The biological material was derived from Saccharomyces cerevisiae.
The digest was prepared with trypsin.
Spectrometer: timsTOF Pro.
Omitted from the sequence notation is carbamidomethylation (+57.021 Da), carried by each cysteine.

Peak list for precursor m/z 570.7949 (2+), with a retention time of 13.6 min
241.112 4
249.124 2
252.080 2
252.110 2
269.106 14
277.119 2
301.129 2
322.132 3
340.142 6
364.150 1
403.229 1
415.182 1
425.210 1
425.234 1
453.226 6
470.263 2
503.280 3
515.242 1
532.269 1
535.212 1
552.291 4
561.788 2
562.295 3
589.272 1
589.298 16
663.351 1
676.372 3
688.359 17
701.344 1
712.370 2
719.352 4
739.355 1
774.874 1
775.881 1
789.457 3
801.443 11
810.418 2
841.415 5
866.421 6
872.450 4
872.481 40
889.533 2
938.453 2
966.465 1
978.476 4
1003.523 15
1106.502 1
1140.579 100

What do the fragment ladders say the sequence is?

Precursor neutral mass is 1139.575 Da (m/z 570.7949, charge state 2+).

y series, read from the C-terminus, starting from water plus a proton (19.018):
y? 403.229: +384.211 = a stretch of undetermined residues
y? 532.269: +129.040 = E
y? 589.298: +57.029 = G
y? 688.359: +99.061 = V
y? 801.443: +113.084 = L/I
y? 872.481: +71.038 = A
y? 1003.523: +131.042 = M
MH+ - last y ion: 137.06 = H

b ladder, starting at 1.007 for a proton, read from the N-terminus:
b2 269.106: +268.099 = a mass that would fit H + M
b3 340.142: +71.036 = A
b4 453.226: +113.084 = L/I
b5 552.291: +99.065 = V
b? 966.465: +414.174 = a stretch of undetermined residues
Beyond the last b ion, up to the whole peptide (MH+, less water): 156.11 = R

From b 966.465, y 403.229 and the neutral mass: 228.10 = a mass that would fit D + L/I, or E + V, or M + P, or N + N

So far the sequence reads HMALVGE[228.10]R, with masses in place of the unread parts. L is written for L/I.

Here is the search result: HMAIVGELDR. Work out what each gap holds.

The gap of 228.10 is LD, calculated 228.111.
Whole peptide: calculated 1139.576 Da, measured 1139.575.

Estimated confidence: 0.99
Explained peaks: 1140.579: p, 872.481: y8, 688.359: y6, 589.298: y5, 1003.523: y9, 269.106: b2, 801.443: y7, 340.142: b3, 453.226: b4, 552.291: b5, 241.112: a2, 322.132: b3-H2O, 561.788: p-H2O²⁺, 966.465: b9, 425.234: a4, 515.242: y4-NH3, 403.229: y3, 532.269: y4, 415.182: internal GELD